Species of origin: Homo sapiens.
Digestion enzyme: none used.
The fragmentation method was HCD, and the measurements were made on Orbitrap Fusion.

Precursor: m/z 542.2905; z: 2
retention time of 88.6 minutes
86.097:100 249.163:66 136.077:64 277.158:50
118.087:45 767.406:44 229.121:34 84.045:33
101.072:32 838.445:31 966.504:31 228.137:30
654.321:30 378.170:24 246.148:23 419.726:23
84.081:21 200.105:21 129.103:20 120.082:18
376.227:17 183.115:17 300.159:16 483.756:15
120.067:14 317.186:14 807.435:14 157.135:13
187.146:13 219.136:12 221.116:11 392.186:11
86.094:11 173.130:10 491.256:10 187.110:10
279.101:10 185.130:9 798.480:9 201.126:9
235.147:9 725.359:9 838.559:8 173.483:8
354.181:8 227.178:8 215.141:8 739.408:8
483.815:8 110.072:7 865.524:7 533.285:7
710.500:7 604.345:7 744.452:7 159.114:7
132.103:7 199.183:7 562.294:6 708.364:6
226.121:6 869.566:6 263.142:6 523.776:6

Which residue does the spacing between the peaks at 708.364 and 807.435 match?
Gap 99.071: valine (V), residue mass 99.068.

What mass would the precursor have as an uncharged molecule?
It comes to 1082.566 Da, via (m/z − 1.00728) × 2.

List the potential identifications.
YIVYDIAQV - confident

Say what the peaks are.
mz,ion
86.097,immonium L/I
249.163,a2
136.077,immonium Y
277.158,b2
118.087,y1
767.406,b6
229.121,y2-NH3
84.045,immonium Q-NH3
101.072,immonium Q
838.445,b7
966.504,b8
228.137,y2-H2O
654.321,b5
378.170,int(VYD)
246.148,y2
200.105,int(AQ)
376.227,b3
300.159,y3-NH3
317.186,y3
807.435,y7
157.135,int(IA-CO)
392.186,int(YDI)
491.256,int(IVYD)
279.101,int(YD)
185.130,int(IA)
235.147,int(VY-CO)
739.408,a6
533.285,precursor-H2O++
708.364,y6
263.142,int(VY)